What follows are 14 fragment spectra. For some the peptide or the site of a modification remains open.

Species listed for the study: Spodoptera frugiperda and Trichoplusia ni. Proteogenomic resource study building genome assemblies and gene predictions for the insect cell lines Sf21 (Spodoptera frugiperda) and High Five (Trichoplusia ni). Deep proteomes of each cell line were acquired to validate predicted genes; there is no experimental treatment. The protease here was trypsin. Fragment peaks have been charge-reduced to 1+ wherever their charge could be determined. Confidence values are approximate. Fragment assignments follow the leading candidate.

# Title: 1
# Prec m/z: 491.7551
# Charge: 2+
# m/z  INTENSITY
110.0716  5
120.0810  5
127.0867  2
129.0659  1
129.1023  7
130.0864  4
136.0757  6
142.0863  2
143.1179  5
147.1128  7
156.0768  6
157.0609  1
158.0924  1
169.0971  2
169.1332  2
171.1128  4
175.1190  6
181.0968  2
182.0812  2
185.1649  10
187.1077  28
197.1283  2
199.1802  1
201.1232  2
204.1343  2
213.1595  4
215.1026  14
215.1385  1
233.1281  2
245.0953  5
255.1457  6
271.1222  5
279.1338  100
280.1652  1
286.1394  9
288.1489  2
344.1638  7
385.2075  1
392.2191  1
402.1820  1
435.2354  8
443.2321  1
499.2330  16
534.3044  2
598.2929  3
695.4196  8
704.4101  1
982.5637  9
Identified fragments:
y1	156.0768
y2	255.1457
y3	402.1820
y4	499.2330
b2	215.1026
b3	286.1394
b4	385.2075
y4-CH4SO	435.2354
y5-CH4SO	534.3044
y7-CH4SO	704.4101
a2	187.1077
int VPM(ox)	344.1638
int VVPM(ox)	443.2321
immonium H	110.0716
Best hit: DVAVVPM(ox)VH, 0.99
Molecular formula: C43H71N11O13S
Bonds covered: 7 of 8
Observed mass: 981.496 Da

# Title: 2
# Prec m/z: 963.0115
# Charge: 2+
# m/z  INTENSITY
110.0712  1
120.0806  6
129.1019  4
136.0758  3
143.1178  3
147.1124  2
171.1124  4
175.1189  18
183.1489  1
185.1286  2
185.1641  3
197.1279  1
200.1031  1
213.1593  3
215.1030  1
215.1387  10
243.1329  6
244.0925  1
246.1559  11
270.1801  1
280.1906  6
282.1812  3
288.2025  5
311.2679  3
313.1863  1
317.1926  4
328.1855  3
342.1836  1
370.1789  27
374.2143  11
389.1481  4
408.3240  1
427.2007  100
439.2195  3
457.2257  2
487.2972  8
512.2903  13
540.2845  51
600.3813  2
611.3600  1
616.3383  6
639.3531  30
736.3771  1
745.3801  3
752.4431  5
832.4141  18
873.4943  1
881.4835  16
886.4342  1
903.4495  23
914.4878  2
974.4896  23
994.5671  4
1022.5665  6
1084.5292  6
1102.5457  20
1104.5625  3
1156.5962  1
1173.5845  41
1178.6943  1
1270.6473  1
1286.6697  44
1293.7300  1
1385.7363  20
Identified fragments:
y1	175.1189
y2	246.1559
y3	317.1926
y4	374.2143
y5	487.2972
y6	616.3383
y7	745.3801
y8	832.4141
y9	903.4495
y10	974.4896
y11	1102.5457
y12	1173.5845
y13	1286.6697
y14	1385.7363
b3	370.1789
b4	427.2007
b5	540.2845
b6	639.3531
b7	752.4431
b10	1022.5665
y11-H2O	1084.5292
a3	342.1836
a5	512.2903
a6	611.3600
int LG-CO	143.1178
int LG	171.1124
int LA	185.1286
int LV-CO	185.1641
int AQ	200.1031
int LV	213.1593
int EL-CO	215.1387
int EL	243.1329
int GLV	270.1801
int LAQ	313.1863
Best hit: C(pyrocam)LLGLVLAQAASEELGAAR, 0.70
Observed mass: 1924.008 Da

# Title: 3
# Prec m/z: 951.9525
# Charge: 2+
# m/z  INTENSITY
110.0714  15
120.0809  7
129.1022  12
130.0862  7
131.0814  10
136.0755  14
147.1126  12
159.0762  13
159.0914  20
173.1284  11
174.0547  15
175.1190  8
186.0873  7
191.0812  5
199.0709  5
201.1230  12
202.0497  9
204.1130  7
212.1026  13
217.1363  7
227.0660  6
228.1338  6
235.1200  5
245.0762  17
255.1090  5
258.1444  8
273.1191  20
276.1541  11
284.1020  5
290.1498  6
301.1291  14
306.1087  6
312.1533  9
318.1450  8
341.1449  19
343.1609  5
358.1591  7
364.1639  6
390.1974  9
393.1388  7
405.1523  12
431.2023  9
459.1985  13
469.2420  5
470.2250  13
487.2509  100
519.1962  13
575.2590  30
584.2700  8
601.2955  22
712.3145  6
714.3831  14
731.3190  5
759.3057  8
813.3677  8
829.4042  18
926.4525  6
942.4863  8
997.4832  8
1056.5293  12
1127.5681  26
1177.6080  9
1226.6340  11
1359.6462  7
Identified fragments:
y1	147.1126
y2	276.1541
y3	390.1974
y4	487.2509
y5	601.2955
y6	714.3831
y7	829.4042
y8	942.4863
y9	1056.5293
y10	1127.5681
y11	1226.6340
b2	159.0762
b3	273.1191
b4	459.1985
y1-H2O	129.1022
y1-NH3	130.0862
y2-H2O	258.1444
y4-H2O	469.2420
y4-NH3	470.2250
y5-NH3	584.2700
b3-H2O	255.1090
b6-NH3	759.3057
a2	131.0814
a4	431.2023
int AN	186.0873
int NP	212.1026
int NI	228.1338
int W(diox)V-CO	290.1498
int NW	301.1291
int W(diox)V	318.1450
int PNE	341.1449
int NID	343.1609
int WW(diox)	405.1523
int NWW(diox)	519.1962
int WW(diox)VA	575.2590
immonium W	159.0914
Best hit: SANWW(diox)VANIDLNPNEK, 0.85
Molecular formula: C84H123N23O28
Bonds covered: 14 of 15
Observed mass: 1901.890 Da

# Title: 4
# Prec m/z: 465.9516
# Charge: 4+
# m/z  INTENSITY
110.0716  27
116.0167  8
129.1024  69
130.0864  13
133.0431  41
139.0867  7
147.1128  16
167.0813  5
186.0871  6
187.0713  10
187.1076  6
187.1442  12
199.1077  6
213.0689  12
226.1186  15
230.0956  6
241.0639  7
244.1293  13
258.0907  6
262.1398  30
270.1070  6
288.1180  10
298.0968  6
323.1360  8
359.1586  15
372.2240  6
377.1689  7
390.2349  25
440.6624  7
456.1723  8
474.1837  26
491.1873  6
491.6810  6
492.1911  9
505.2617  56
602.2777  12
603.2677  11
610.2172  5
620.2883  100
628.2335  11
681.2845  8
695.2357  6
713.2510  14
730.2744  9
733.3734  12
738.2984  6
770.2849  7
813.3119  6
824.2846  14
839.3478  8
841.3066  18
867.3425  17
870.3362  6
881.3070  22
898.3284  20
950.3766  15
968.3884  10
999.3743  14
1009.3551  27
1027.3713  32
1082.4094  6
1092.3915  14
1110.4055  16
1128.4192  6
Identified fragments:
y1	147.1128
y2	262.1398
y3	390.2349
y4	505.2617
y5	620.2883
y6	733.3734
b2	258.0907
b6	713.2510
b7	841.3066
b8	898.3284
b9	1027.3713
b10	1128.4192
y1-H2O	129.1024
y1-NH3	130.0864
y2-H2O	244.1293
y3-H2O	372.2240
y3-NH3^2	187.1076
y5-H2O	602.2777
y5-NH3	603.2677
b6-H2O	695.2357
b7-NH3	824.2846
b8-NH3	881.3070
b8-H2O^2	440.6624
b9-H2O	1009.3551
b10-H2O	1110.4055
a1	133.0431
a2	230.0956
a7	813.3119
a8	870.3362
a9	999.3743
int GQ	186.0871
int GE	187.0713
int PT	199.1077
int GET-H2O	270.1070
int GET	288.1180
int C(cam)H	298.0968
int N(deam)DK	359.1586
int N(deam)DKD	474.1837
immonium H	110.0716
Best hit: C(cam)PTC(cam)HGQGETIN(deam)DKDK, 0.95
Molecular formula: C73H117N23O30S2
Bonds covered: 11 of 15
Observed mass: 1859.777 Da

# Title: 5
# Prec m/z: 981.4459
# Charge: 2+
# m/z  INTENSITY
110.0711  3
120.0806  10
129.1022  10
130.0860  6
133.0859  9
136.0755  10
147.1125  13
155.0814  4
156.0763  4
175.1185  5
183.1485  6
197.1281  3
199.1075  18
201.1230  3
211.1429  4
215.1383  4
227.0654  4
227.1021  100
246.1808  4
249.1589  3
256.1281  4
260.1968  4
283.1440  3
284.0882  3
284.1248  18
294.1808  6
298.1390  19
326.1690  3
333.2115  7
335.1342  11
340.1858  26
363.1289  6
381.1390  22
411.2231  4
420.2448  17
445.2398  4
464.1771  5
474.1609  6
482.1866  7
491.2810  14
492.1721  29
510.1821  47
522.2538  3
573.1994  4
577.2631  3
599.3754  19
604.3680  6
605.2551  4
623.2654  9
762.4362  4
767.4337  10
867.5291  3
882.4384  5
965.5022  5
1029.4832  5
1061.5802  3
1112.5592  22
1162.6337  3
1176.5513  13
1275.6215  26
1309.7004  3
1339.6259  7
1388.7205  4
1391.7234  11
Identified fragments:
y1	147.1125
y2	246.1808
y3	333.2115
y4	420.2448
y5	491.2810
y6	604.3680
y7	767.4337
y9	1029.4832
y10	1176.5513
y11	1339.6259
b2	227.0654
b3	284.0882
b4	381.1390
b5	510.1821
b6	623.2654
y1-H2O	129.1022
y1-NH3	130.0860
y10-CH4SO	1112.5592
y11-CH4SO	1275.6215
b4-H2O	363.1289
b5-H2O	492.1721
b6-H2O	605.2551
a5	482.1866
int GPE	284.1248
int PEL	340.1858
int YFM(ox)D	573.1994
immonium F	120.0806
immonium Y	136.0755
Best hit: EN(-nh3)GPELYFM(ox)DYLASSVK, 0.70
Observed mass: 1960.877 Da

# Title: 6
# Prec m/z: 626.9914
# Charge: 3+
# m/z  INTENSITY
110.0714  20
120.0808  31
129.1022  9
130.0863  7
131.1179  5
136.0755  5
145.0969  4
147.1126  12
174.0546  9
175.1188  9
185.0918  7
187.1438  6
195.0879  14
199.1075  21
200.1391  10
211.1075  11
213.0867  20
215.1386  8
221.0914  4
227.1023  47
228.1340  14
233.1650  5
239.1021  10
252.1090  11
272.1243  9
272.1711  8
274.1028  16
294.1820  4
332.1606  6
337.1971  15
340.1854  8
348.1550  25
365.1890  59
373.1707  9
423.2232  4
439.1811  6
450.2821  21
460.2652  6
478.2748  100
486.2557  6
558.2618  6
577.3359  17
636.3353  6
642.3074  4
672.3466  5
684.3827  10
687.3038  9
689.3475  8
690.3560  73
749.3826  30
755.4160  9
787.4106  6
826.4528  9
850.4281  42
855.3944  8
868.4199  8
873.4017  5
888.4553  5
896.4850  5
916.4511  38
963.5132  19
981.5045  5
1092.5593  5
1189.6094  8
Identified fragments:
y1	147.1126
y4	577.3359
y6	749.3826
y7	850.4281
y8	963.5132
y9	1092.5593
y10	1189.6094
b2	195.0879
b3	252.1090
b4	365.1890
b5	478.2748
b7	690.3560
b8	787.4106
b9	916.4511
y1-H2O	129.1022
y1-NH3	130.0863
y2-NH3	348.1550
b5-H2O	460.2652
b7-H2O	672.3466
a4	337.1971
a5	450.2821
a9	888.4553
int PD-CO	185.0918
int IT-CO	187.1438
int PE-CO	199.1075
int PD	213.0867
int IT	215.1386
int PE	227.1023
int GGL	228.1340
int GDV	272.1243
int TGD	274.1028
int LW(diox)	332.1606
int PEI	340.1854
int TGDV	373.1707
int LPDP	423.2232
int PDPE	439.1811
immonium H	110.0714
Best hit: HGGLLPDPEITGDVLW(diox)K, 0.85
Molecular formula: C85H131N21O27
Bonds covered: 11 of 16
Observed mass: 1877.952 Da

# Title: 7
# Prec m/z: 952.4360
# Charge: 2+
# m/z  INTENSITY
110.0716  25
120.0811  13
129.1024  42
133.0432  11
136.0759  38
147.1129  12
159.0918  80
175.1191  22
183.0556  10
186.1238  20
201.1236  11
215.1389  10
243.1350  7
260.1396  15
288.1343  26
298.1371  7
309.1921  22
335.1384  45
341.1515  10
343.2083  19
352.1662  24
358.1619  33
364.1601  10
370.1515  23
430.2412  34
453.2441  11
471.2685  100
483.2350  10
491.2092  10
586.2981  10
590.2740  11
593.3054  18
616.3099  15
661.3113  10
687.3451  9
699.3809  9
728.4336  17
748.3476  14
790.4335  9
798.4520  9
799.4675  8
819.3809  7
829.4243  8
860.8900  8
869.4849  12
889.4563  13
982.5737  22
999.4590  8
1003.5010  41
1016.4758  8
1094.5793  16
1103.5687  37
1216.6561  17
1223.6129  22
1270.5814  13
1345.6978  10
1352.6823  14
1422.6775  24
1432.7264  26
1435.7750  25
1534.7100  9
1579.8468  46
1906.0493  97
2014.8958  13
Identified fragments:
y2	352.1662
b5	616.3099
b6	687.3451
b9	1016.4758
b9-NH3	999.4590
b12-H2O	1270.5814
b14-H2O	1534.7100
immonium F	120.0811
immonium Y	136.0759
immonium W	159.0918
Best hit: YPQNIANNTQGSYTWF, 0.85
Molecular formula: C87H118N22O27
Bonds covered: 4 of 15
From protein: protein O-GlcNAcase (LOC118270400, A0A9R0D6G3)
Observed mass: 1902.857 Da

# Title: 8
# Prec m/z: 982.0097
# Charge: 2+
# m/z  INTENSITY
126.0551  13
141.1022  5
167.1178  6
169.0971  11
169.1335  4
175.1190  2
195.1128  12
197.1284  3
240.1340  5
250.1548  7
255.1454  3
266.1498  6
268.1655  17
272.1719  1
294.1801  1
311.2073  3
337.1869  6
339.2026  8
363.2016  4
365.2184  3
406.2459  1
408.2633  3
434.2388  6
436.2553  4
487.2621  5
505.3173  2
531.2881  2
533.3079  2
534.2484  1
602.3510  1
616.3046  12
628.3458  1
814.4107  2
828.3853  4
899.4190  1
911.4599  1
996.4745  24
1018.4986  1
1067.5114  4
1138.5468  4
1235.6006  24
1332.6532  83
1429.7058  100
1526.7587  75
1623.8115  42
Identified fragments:
y1	175.1190
y2	272.1719
y5	487.2621
y6	616.3046
y8	828.3853
y9	899.4190
y10	996.4745
y11	1067.5114
y12	1138.5468
y13	1235.6006
y14	1332.6532
y15	1429.7058
y16	1526.7587
y17	1623.8115
b2	169.0971
b3	268.1655
b4	339.2026
b5	436.2553
b6	533.3079
y2-NH3	255.1454
b3-H2O	250.1548
a2	141.1022
a4	311.2073
a5	408.2633
int PP-CO	167.1178
int PV-CO	169.1335
int PP	195.1128
int PV	197.1284
int PAA	240.1340
int APP	266.1498
int PPAA	337.1869
int APPP	363.2016
int PVAP	365.2184
int PPPAA	434.2388
Best hit: APVAPPPPPAAPAPDEGSAPR selected as M+1, 0.99
Molecular formula: C88H136N24O27
Bonds covered: 16 of 20
Observed mass: 1962.005 Da (M+1 peak)

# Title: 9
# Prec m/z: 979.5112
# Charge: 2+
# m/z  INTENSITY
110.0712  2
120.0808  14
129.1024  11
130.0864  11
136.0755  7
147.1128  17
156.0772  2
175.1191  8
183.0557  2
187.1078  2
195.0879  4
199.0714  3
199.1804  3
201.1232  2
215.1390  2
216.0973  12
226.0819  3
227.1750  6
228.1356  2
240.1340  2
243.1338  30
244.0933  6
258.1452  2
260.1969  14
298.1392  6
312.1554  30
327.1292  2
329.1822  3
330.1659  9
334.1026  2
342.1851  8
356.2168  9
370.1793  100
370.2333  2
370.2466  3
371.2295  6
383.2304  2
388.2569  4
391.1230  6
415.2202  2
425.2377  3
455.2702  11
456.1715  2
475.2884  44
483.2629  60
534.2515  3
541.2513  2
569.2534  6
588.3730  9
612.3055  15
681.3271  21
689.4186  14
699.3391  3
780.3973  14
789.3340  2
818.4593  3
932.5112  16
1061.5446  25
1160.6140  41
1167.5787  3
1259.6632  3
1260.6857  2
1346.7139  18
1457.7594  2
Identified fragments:
y1	147.1128
y2	260.1969
y3	388.2569
y4	475.2884
y5	588.3730
y6	689.4186
y7	818.4593
y8	932.5112
y9	1061.5446
y10	1160.6140
y12	1346.7139
b3	370.1793
b4	483.2629
b5	612.3055
b6	699.3391
y1-H2O	129.1024
y1-NH3	130.0864
y3-H2O	370.2466
y3-NH3	371.2295
y13-H2O	1457.7594
b6-H2O	681.3271
b7-H2O	780.3973
a3	342.1851
a4	455.2702
int SV	187.1078
int LL-CO	199.1804
int IS	201.1232
int TI	215.1390
int SQ	216.0973
int EN-H2O	226.0819
int LL	227.1750
int LE	243.1338
int EN	244.0933
int LES-H2O	312.1554
int ISQ	329.1822
int LES	330.1659
int LLE	356.2168
int ESVV	415.2202
Best hit: C(pyrocam)LLLESVVENETISQIK, 0.70
Observed mass: 1957.008 Da

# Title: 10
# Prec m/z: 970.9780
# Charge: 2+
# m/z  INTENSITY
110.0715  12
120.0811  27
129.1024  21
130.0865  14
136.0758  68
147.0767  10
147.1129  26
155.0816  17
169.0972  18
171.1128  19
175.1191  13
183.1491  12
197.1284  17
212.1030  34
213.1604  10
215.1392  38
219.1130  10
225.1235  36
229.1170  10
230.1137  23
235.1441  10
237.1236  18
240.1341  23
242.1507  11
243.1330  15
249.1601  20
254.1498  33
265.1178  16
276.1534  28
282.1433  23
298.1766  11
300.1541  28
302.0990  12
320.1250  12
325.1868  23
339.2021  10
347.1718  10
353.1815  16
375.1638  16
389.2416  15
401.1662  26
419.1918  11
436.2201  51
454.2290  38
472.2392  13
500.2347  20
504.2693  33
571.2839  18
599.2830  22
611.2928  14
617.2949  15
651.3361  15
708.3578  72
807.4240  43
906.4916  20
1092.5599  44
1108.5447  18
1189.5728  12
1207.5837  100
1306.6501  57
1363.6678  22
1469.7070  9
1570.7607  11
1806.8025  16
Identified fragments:
y1	147.1129
y2	276.1534
y3	389.2416
y4	504.2693
y5	651.3361
y6	708.3578
y7	807.4240
y8	906.4916
y10	1092.5599
y11	1207.5837
y12	1306.6501
y13	1469.7070
y14	1570.7607
b2	243.1330
b3	300.1541
b5	472.2392
y1-H2O	129.1024
y1-NH3	130.0865
y11-H2O	1189.5728
b2-H2O	225.1235
b3-H2O	282.1433
b4-H2O	353.1815
b5-H2O	454.2290
b6-H2O	617.2949
a2	215.1392
int LG	171.1128
int GAT-H2O	212.1030
int EV	229.1170
int GAT	230.1137
int TY-CO	237.1236
int LGA	242.1507
int TY	265.1178
int N(deam)GE	302.0990
int GFD	320.1250
int VN(deam)GE	401.1662
int VGFD	419.1918
immonium F	120.0811
immonium Y	136.0758
Best hit: ELGATYVN(deam)GEVVGFDLEK, 0.99
Molecular formula: C87H133N19O31
Bonds covered: 15 of 17
Observed mass: 1939.941 Da

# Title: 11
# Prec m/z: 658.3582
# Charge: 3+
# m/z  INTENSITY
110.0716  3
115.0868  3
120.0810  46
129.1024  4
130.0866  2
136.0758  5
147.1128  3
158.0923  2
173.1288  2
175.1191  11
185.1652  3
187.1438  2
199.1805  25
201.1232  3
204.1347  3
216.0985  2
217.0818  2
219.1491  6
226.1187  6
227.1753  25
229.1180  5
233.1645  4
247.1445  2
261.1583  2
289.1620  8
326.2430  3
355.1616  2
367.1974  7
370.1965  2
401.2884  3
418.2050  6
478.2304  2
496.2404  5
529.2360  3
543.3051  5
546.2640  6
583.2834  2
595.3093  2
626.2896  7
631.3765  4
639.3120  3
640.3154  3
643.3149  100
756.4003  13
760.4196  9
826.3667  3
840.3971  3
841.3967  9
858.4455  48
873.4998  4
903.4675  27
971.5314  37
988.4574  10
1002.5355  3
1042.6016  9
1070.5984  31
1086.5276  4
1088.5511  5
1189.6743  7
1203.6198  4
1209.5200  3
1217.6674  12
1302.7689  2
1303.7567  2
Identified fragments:
y1	175.1191
y3	289.1620
y4	418.2050
y5	546.2640
y6	643.3149
y7	756.4003
y8	903.4675
y9	1002.5355
b4	543.3051
b7	858.4455
b8	971.5314
b9	1070.5984
b10	1217.6674
y1-NH3	158.0923
y5-NH3	529.2360
y6-NH3	626.2896
a9	1042.6016
a10	1189.6743
int VT-CO	173.1288
int VT	201.1232
int TD	217.0818
int VF-CO	219.1491
int PQ	226.1187
int DL	229.1180
int FL-CO	233.1645
int VF	247.1445
int FL	261.1583
int PQE	355.1616
immonium F	120.0810
Best hit: RPVW(kyn)VTDLVFLPQEGGR, 0.85
Molecular formula: C90H141N25O25
Bonds covered: 10 of 16
Observed mass: 1972.053 Da

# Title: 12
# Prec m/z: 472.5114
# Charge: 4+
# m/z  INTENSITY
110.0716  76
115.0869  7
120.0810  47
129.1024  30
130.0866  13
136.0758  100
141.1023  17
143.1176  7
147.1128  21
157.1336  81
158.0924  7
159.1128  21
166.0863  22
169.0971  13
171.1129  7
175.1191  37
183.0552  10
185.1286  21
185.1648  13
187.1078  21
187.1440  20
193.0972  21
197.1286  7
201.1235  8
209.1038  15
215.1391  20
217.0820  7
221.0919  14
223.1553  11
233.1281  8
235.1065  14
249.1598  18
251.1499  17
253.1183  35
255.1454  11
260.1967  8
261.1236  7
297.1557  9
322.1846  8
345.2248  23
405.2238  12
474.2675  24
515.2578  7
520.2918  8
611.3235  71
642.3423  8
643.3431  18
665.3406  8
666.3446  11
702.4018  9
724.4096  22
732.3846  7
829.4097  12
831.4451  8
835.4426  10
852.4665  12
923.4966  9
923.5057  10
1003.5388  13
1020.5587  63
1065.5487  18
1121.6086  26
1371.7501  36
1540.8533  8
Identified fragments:
y1	175.1191
y3	345.2248
y4	474.2675
y5	611.3235
y6	724.4096
y7	852.4665
y8	923.5057
y9	1020.5587
y10	1121.6086
y12	1371.7501
b2	185.1286
y1-NH3	158.0924
y7-NH3	835.4426
y9-NH3	1003.5388
a2	157.1336
int PA-CO	141.1023
int GI-CO	143.1176
int PA	169.0971
int GI	171.1129
int LT-CO	187.1440
int LT-H2O	197.1286
int AH	209.1038
int LT	215.1391
int HL-CO	223.1553
int YP-CO	233.1281
int HL	251.1499
int YP	261.1236
int PAQ	297.1557
int PAHLT	520.2918
immonium H	110.0716
immonium Y	136.0758
Best hit: ALYPAHLTPAQIHEGIR, 0.99
Molecular formula: C86H135N25O23
Bonds covered: 11 of 16
Observed mass: 1886.016 Da

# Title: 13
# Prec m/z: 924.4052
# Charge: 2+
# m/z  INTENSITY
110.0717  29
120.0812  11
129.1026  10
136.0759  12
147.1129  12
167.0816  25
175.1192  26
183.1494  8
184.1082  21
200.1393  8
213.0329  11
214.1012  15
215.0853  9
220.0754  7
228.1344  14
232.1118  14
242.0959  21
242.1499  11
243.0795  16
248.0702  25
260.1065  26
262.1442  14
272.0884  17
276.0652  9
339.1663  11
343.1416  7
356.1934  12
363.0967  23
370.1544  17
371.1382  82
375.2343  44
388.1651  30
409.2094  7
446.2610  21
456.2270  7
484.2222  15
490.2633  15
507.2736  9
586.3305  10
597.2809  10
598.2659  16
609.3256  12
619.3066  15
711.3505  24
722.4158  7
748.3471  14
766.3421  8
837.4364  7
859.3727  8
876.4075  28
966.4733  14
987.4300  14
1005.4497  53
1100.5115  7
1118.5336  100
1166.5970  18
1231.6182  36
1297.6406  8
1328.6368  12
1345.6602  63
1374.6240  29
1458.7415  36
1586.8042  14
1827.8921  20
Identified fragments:
y1	147.1129
y4	446.2610
y5	609.3256
y6	722.4158
y7	837.4364
y8	966.4733
y10	1166.5970
y11	1297.6406
b2	248.0702
b3	363.0967
y1-H2O	129.1026
a2	220.0754
immonium Y	136.0759
Best hit: SC(cam)DSTMTVEDLYALDK, 0.90
Molecular formula: C76H122N18O31S2
Bonds covered: 10 of 15
Observed mass: 1846.796 Da

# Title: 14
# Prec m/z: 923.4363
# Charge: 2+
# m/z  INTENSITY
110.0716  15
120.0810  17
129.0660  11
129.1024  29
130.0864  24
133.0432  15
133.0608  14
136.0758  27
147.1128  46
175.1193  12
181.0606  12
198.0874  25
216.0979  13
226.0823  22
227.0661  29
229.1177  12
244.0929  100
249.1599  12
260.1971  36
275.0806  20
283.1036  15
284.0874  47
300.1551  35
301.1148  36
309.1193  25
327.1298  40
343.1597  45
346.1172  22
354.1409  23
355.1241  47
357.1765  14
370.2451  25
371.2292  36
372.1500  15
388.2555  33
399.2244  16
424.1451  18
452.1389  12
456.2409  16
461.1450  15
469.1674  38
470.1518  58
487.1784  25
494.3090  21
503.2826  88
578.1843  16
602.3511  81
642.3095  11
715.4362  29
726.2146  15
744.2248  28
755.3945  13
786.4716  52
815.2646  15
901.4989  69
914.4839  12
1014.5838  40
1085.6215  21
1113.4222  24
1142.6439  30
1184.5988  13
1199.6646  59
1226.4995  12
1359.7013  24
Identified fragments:
y1	147.1128
y2	260.1971
y3	388.2555
y4	503.2826
y5	602.3511
y6	715.4362
y7	786.4716
y8	901.4989
y9	1014.5838
y10	1085.6215
y11	1142.6439
y12	1199.6646
y13	1359.7013
b2	244.0929
b3	301.1148
b4	372.1500
b5	487.1784
y1-H2O	129.1024
y1-NH3	130.0864
y3-H2O	370.2451
y3-NH3	371.2292
b2-H2O	226.0823
b2-NH3	227.0661
b3-H2O	283.1036
b3-NH3	284.0874
b4-H2O	354.1409
b4-NH3	355.1241
b5-H2O	469.1674
b5-NH3	470.1518
b8-NH3	744.2248
b9-NH3	815.2646
b12-H2O	1113.4222
a2	216.0979
int GA	129.0660
int ID	229.1177
int C(cam)GG	275.0806
int AID	300.1551
int VDQ	343.1597
int C(cam)GGA	346.1172
int DQI	357.1765
int DAIV	399.2244
immonium C(cam)	133.0432
Best hit: QN(deam)GADC(cam)GGAIDAIVDQIK, 0.99
Molecular formula: C75H124N22O30S
Bonds covered: 16 of 17
Observed mass: 1844.858 Da